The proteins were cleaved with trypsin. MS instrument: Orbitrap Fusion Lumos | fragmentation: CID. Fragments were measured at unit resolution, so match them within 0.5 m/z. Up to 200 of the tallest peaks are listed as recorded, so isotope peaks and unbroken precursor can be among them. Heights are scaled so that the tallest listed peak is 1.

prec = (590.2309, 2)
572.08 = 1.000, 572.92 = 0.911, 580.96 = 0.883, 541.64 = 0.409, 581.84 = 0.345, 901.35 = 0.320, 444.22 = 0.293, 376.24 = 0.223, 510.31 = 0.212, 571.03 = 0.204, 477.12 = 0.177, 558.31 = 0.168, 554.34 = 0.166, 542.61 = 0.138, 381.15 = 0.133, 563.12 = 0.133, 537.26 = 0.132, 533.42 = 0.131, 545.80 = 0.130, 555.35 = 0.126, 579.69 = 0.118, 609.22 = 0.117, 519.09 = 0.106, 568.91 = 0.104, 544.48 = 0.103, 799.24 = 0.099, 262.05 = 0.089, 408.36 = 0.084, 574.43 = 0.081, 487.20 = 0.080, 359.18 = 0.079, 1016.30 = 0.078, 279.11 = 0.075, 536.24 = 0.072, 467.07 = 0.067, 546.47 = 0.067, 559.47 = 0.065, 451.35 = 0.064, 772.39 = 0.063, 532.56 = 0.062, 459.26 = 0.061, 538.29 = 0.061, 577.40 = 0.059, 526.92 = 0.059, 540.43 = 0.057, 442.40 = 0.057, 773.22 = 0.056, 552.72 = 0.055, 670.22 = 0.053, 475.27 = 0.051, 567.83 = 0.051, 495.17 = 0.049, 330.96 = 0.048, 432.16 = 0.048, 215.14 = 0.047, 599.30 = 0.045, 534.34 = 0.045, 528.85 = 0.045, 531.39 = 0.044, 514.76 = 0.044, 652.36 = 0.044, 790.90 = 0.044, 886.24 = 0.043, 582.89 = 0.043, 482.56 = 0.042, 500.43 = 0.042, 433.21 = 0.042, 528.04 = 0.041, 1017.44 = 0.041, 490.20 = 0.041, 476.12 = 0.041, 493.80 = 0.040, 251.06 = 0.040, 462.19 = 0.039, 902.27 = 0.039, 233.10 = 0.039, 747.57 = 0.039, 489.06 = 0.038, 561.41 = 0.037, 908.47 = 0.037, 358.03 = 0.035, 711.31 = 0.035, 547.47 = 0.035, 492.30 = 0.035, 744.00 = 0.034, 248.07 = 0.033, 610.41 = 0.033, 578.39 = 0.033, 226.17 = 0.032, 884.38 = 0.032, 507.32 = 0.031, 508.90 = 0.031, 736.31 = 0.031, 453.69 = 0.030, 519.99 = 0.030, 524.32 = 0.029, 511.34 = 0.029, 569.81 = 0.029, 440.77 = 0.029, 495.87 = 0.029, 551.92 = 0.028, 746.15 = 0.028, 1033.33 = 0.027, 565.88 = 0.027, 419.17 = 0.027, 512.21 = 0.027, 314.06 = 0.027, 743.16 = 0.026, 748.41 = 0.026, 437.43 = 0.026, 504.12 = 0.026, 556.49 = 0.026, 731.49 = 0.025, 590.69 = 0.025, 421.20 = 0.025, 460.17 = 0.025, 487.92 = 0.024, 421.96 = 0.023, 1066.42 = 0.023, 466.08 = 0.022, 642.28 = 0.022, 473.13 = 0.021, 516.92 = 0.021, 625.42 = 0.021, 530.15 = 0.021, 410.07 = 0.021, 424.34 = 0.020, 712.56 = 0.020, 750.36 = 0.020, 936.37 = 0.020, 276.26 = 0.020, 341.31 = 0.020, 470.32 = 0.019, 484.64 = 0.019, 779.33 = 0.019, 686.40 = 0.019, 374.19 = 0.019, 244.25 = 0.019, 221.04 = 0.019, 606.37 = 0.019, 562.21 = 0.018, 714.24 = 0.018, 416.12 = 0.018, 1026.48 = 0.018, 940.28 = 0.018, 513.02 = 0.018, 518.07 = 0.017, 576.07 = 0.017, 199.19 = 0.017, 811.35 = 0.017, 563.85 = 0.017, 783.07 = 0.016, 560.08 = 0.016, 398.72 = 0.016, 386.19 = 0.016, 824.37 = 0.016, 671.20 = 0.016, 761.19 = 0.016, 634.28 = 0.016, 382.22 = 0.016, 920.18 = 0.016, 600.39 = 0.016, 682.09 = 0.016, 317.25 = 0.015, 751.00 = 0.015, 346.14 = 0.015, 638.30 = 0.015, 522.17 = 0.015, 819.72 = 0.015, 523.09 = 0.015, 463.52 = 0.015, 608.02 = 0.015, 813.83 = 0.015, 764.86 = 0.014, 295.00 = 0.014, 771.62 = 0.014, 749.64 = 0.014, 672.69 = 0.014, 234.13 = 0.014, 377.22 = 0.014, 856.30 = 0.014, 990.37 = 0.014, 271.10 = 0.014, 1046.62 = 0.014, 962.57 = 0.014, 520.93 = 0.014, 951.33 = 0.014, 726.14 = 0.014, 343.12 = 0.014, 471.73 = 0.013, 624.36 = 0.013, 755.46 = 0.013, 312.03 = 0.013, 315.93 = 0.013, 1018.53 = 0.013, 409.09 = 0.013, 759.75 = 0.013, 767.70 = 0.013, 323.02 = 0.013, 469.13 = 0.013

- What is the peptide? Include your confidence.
  YDEM(diox)VESM(ox)K
Conf.: 90%

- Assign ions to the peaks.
  251.06 (a2); 262.05 (b2-NH3); 279.11 (b2); 381.15 (y3); 382.22 (y3 isotope); 510.31 (y4); 511.34 (y4 isotope); 571.03 (b4); 580.96 (p-H2O++); 609.22 (y5); 610.41 (y5 isotope); 670.22 (b5); 671.20 (b5 isotope); 772.39 (y6); 799.24 (b6); 886.24 (b7); 901.35 (y7); 902.27 (y7 isotope); 1033.33 (b8)

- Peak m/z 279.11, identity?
  mz=279.11; ion=b2; description=the first 2 residues (YD), charge 1+

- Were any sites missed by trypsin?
  No.

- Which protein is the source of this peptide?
  14-3-3 protein epsilon (YWHAE, P62258, Homo sapiens), residues 20 to 28.